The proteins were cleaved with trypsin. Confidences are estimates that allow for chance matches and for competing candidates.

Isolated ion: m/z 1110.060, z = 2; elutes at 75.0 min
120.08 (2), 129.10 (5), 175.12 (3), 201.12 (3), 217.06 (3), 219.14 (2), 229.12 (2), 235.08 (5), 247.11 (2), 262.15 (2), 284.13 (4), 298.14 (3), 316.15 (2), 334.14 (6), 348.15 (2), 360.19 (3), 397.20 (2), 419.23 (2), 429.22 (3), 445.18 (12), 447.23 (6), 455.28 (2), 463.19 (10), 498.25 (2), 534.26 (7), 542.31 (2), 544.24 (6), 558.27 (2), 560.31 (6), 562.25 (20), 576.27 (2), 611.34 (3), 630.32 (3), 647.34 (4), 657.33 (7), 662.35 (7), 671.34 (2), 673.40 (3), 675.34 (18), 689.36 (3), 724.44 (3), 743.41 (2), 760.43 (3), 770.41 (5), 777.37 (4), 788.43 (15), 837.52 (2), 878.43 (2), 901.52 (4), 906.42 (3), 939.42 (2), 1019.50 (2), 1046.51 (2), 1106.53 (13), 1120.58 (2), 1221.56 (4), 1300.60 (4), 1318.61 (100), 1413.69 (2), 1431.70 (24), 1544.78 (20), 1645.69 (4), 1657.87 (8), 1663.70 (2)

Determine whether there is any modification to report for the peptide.
Yes. Modification(s): oxidation on M4.

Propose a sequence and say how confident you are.
DLSM[Oxidation]VILLPDSIEDESTGLR
P(correct): 99%

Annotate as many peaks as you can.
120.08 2 unknown
129.10 5 unknown
175.12 3 unknown
201.12 3 a2
217.06 3 internal-SM[Oxidation]-H2O
219.14 2 unknown
229.12 2 unknown
235.08 5 internal-SM[Oxidation]
247.11 2 internal-M[Oxidation]V
262.15 2 unknown
284.13 4 unknown
298.14 3 b3-H2O
316.15 2 b3
334.14 6 internal-SM[Oxidation]V
348.15 2 unknown
360.19 3 internal-M[Oxidation]VI
397.20 2 unknown
419.23 2 unknown
429.22 3 unknown
445.18 12 b4-H2O
447.23 6 unknown
455.28 2 unknown
463.19 10 b4
498.25 2 b5-CH4SO
534.26 7 a5
542.31 2 unknown
544.24 6 b5-H2O
558.27 2 unknown
560.31 6 unknown
562.25 20 b5
576.27 2 unknown
611.34 3 b6-CH4SO
630.32 3 unknown
647.34 4 a6
657.33 7 b6-H2O
662.35 7 y6
671.34 2 unknown
673.40 3 unknown
675.34 18 b6
689.36 3 unknown
724.44 3 unknown
743.41 2 unknown
760.43 3 a7
770.41 5 b7-H2O
777.37 4 y7
788.43 15 b7
837.52 2 unknown
878.43 2 unknown
901.52 4 b8
906.42 3 y8
939.42 2 unknown
1019.50 2 y9
1046.51 2 unknown
1106.53 13 y10
1120.58 2 unknown
1221.56 4 y11
1300.60 4 y12-H2O
1318.61 100 y12
1413.69 2 y13-H2O
1431.70 24 y13
1544.78 20 y14
1645.69 4 unknown
1657.87 8 y15
1663.70 2 unknown

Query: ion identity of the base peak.
The ion observed at m/z 1318.61 is y12. It represents the last 12 residues (PDSIEDESTGLR), charge 1+.